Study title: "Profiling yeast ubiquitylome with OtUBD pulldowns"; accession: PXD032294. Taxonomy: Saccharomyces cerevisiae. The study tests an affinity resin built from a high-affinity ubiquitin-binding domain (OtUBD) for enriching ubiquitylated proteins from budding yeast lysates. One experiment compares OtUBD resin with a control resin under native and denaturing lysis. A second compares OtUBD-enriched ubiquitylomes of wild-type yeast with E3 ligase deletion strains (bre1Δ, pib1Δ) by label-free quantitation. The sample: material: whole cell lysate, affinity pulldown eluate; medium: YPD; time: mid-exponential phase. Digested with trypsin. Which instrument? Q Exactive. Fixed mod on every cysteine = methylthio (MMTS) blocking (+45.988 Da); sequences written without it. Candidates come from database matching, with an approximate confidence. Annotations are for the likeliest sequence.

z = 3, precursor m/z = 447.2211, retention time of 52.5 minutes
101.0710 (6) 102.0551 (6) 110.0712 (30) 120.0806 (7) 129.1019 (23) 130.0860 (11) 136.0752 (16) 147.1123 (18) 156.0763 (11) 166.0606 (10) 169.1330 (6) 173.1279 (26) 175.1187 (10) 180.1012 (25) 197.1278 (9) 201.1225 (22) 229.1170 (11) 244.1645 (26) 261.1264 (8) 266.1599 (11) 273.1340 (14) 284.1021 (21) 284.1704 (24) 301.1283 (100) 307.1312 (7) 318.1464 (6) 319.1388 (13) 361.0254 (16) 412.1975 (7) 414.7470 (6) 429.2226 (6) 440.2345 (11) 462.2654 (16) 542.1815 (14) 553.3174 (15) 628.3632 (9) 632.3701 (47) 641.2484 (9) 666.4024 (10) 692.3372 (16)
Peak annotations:
147.11 y1
244.16 y2
628.36 y6
542.18 b5
641.25 b6
129.10 y1-H2O
130.09 y1-NH3
110.07 immonium H
Top hit: SSHDDVAN[Deamidated]GIVPK
Reliability: 0.85
Not ruled out: -
Mods: deamidation on N8; Precursor mass error: -0.1 ppm; Explained intensity: 21%; Cleavages seen: 5 of 12; Source protein: Increased sodium tolerance protein 2 (IST2, P38250); Protein positions: 590-602; Taxon: Saccharomyces cerevisiae; Neutral mass: 1338.641 Da; Order not shown by the fragments: S1-D5, N8-V11